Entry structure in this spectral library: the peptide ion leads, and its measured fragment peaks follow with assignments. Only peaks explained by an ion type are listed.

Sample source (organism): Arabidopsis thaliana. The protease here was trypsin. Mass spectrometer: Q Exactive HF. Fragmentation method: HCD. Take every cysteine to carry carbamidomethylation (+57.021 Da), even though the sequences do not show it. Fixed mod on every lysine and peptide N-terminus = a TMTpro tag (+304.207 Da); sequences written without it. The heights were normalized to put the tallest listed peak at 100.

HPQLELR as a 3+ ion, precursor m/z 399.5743
102.055 2 imm(E)
110.072 18 imm(H)
112.087 5 imm(R-NH3)
157.109 3 y1-H2O
158.093 15 y1-NH3
175.119 100 y1
198.124 2 PQ-CO internal
215.139 1 LE-CO internal
226.119 6 PQ internal
243.134 2 LE internal
271.176 3 y2-NH3
288.203 10 y2
305.214 12 cleaved tag
339.203 1 PQL internal
414.278 11 a1
417.246 3 y3
442.273 10 b1
530.330 8 y4
640.377 2 y5-H2O
641.362 6 y5-NH3
658.388 8 y5
755.441 5 y6
Probability: 99%

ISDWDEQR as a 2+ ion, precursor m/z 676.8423
101.071 12 imm(Q)
102.055 13 imm(E)
112.087 11 imm(R-NH3)
158.092 17 y1-NH3
159.092 15 imm(W)
175.119 67 y1
286.151 15 y2-NH3
303.177 77 y2
305.214 30 cleaved tag
390.303 18 a1
414.209 9 y3-H2O
418.298 48 b1
432.220 82 y3
547.247 8 y4
620.357 38 b3
733.325 100 y5
921.462 23 b5
935.384 15 y7
1050.501 8 b6
Probability: 99%

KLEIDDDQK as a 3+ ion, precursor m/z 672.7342
102.055 13 imm(E)
305.215 77 cleaved tag
369.262 11 b1^2
451.320 100 y1
490.326 33 b3^2
562.352 10 y2-NH3
579.379 30 y2
604.381 19 b5^2
694.404 18 y3
719.408 11 b7^2
809.433 27 y4
924.459 29 y5
Probability: 99%